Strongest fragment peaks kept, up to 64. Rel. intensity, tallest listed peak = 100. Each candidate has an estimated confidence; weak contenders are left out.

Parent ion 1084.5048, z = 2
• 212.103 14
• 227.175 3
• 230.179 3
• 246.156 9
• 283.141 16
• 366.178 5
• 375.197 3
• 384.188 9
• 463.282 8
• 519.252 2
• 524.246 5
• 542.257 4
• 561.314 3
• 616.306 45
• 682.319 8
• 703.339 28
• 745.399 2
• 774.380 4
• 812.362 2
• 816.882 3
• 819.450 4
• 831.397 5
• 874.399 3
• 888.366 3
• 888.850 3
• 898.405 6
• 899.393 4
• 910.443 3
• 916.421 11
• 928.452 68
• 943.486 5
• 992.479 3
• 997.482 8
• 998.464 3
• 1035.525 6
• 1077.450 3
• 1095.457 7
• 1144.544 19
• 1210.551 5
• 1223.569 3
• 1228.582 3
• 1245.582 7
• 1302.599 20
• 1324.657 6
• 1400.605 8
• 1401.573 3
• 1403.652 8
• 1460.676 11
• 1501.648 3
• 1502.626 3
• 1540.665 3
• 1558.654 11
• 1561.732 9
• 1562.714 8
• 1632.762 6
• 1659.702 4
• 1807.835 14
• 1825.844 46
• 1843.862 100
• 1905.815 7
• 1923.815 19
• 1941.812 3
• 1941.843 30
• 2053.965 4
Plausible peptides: {"LIPNATGTGTFS(ph)PGASPGSEAR": 0.99}
Chemical formula: C89H143N26O35P; Monoisotopic mass: 2166.9947 Da; Precursor mass error: +0.2 ppm; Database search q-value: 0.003; Protein match: Serine/threonine-protein kinase N1 (PKN1, Q16512); Organism: Homo sapiens; Residues whose order the peaks leave open: P3-A5, G9-F11, G18-S19, A21-R22
Marked peaks: PN internal 212.103, b2 227.175, y2 246.156, PNA internal 283.141, y3 375.197, PNAT internal 384.188, y5 519.252, PNATGT internal 542.257, y6 616.306, y7 703.339, y8 774.380, y18-H3PO4^2 816.882, y9 831.397, y10-H2O 910.443, y10 928.452, y11-H3PO4 997.482, parent-H3PO4^2 1035.525, y11-H2O 1077.450, y11 1095.457, y12-H3PO4 1144.544, y13-H3PO4 1245.582, y14-H3PO4 1302.599, y14 1400.605, y15-H3PO4 1403.652, y16-H3PO4 1460.676, y15 1501.648, y16-H2O 1540.665, y16 1558.654, y17-H3PO4 1561.732, y17 1659.702, y20-H3PO4 1843.862, b20-NH3 1905.815, y20-H2O 1923.815, y20 1941.843

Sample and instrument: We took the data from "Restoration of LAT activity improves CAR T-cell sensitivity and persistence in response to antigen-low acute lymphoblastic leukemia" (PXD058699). The sample under study is from Homo sapiens. Proteolysis was carried out with trypsin. The mass spectrometer used for acquisition was Q Exactive HF-X. Charge deconvolution was applied to those fragments whose charge was readable.